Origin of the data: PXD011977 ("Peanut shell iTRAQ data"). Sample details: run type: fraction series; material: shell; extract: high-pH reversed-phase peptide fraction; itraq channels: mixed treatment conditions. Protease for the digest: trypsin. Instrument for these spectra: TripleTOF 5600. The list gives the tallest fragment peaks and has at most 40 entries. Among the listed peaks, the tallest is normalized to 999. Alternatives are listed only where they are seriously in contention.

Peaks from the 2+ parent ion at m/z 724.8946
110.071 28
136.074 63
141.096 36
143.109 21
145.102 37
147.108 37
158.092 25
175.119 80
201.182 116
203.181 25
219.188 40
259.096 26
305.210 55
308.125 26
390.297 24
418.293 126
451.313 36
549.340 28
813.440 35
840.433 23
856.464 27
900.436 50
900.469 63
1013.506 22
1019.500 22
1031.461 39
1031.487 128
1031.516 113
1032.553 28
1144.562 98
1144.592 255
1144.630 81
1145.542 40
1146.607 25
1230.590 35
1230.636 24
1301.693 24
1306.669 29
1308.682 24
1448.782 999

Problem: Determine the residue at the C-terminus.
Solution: Arginine, R.

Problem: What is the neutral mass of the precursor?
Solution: Evaluating 2 × (m/z − 1.00728) gives 1447.775 Da.

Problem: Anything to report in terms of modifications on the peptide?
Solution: Modified: yes (an iTRAQ 8-plex tag on the N-terminus).

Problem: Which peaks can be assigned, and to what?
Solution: 175.119 -> y1 +R, 813.440 -> y7, 900.469 -> y8 +S, 1031.487 -> y9 +M, 418.293 -> b1 +[iTRAQ8plex]-L, 549.340 -> b2 +M, 856.464 -> b5 +SGY, 1019.500 -> b6 +Y, 158.092 -> y1-NH3, 1013.506 -> y9-H2O, 390.297 -> a1, 1448.782 -> parent, 308.125 -> internal-SGY, 136.074 -> imm Y

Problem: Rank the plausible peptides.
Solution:
1) [iTRAQ8plex]-LMSGYYLAAR (prob. 99%)

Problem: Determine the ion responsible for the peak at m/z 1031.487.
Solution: The peak at m/z 1031.487 comes from y9, that is, the last 9 residues (MSGYYLAAR), charge 1+.

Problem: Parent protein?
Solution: Alpha-mannosidase (Ahy_A06g029474, A0A445CTA4), residues 372 to 381 (not unique: other genes encoding it, 1).

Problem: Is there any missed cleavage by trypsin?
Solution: Missed sites: 0.

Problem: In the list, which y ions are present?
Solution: y1, y7, y8 and y9.